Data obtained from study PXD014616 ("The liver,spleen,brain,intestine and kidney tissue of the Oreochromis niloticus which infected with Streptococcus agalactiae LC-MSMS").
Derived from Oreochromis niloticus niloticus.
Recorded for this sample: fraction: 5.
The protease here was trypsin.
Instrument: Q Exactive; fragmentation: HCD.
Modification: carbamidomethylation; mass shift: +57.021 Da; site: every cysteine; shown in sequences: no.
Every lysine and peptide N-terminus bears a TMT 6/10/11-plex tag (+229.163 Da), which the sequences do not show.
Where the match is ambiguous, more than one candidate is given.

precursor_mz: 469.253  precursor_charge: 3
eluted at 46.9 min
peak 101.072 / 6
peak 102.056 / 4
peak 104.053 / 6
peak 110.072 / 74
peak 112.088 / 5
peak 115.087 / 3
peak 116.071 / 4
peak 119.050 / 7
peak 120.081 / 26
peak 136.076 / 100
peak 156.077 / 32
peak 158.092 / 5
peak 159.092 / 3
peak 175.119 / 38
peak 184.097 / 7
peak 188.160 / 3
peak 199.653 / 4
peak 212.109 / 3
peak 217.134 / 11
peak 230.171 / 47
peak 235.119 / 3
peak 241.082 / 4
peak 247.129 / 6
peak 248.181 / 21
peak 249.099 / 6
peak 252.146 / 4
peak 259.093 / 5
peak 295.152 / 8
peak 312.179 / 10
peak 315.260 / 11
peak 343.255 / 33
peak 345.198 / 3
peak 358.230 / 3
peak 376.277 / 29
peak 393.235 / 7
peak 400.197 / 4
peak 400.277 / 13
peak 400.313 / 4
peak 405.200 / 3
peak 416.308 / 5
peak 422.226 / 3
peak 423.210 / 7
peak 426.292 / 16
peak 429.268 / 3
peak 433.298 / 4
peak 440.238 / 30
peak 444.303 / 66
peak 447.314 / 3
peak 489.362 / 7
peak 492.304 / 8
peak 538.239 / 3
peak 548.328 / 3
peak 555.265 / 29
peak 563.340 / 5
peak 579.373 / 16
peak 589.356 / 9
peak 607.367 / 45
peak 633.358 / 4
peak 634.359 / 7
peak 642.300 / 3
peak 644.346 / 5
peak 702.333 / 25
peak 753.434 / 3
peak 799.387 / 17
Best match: ITYPFDQHR [0.99]
Formula: C62[13C]4H97N16[15N]O17 | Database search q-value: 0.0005 | Residues the ladder does not order: none
Explained peaks:
y_1	175.119
y_2	312.179
y_3	440.238
y_4	555.265
y_5	702.333
y_6	799.387
y_6^2	400.197
b_1	343.255
b_2	444.303
b_3	607.367
y_1-NH3	158.092
y_2-NH3	295.152
y_3-H2O	422.226
y_3-NH3	423.210
y_3-NH3^2	212.109
y_4-NH3	538.239
b_2-H2O	426.292
b_3-H2O	589.356
a_1	315.260
a_2	416.308
a_3	579.373
immonium Q	101.072
immonium H	110.072
immonium R-NH3	112.088
immonium F	120.081
immonium Y	136.076
whole tag	230.171